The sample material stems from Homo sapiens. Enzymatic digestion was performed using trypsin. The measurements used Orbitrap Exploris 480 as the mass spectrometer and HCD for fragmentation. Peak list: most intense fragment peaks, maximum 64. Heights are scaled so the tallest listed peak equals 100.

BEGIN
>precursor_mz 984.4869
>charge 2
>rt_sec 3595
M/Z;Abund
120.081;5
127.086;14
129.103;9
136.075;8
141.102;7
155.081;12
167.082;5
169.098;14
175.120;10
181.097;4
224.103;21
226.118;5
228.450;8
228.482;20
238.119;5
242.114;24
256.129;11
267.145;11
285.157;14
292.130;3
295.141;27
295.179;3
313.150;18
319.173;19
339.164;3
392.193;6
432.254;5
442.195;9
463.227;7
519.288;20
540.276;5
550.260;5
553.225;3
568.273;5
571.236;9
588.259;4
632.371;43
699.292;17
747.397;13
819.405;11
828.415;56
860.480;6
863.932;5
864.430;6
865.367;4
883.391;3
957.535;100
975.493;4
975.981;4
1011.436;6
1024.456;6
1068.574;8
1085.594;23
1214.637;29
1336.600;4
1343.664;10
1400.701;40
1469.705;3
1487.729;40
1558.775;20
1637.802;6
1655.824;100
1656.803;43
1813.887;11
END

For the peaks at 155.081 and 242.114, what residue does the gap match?
Gap 87.033: serine (S), residue mass 87.032.

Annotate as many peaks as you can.
175.120 (y1 +R); 319.173 (y3 +GS); 432.254 (y4 +I); 519.288 (y5 +S); 632.371 (y6 +L); 747.397 (y7 +D); 860.480 (y8 +L); 957.535 (y9 +P); 1085.594 (y10 +Q); 1214.637 (y11 +E); 1400.701 (y13 +GE); 1487.729 (y14 +S); 1558.775 (y15 +A); 1655.824 (y16 +P); 828.415 (y16^2); 863.932 (y17^2 +A); 1813.887 (y18 +S); 155.081 (b2 +GP); 242.114 (b3 +S); 313.150 (b4 +A); 568.273 (b7 +PAS); 1011.436 (b11); 1336.600 (b14 +PLD); 1068.574 (y10-NH3); 1637.802 (y16-H2O); 819.405 (y16-H2O^2); 224.103 (b3-H2O); 295.141 (b4-H2O); 392.193 (b5-H2O); 463.227 (b6-H2O); 550.260 (b7-H2O); 865.367 (b10-H2O); 127.086 (a2); 285.157 (a4); 540.276 (a7); 975.981 (parent-NH3^2); 141.102 (int AP-CO); 169.098 (int AP); 226.118 (int QP); 238.119 (int PSA-H2O); 256.129 (int PSA); 442.195 (int PASGE); 571.236 (int PASGEE); 864.430 (y17^2 iso1)

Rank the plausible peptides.
GPSAPASGEEQPLDLSIGSR (99%)

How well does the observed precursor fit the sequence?
Compared with the calculated m/z (984.4871), the error amounts to -0.2 ppm.

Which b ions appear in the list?
b2, b3, b4, b7, b11 and b14.

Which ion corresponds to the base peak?
The peak at m/z 1655.824 is the ion y16, which here means the last 16 residues (PASGEEQPLDLSIGSR), charge 1+.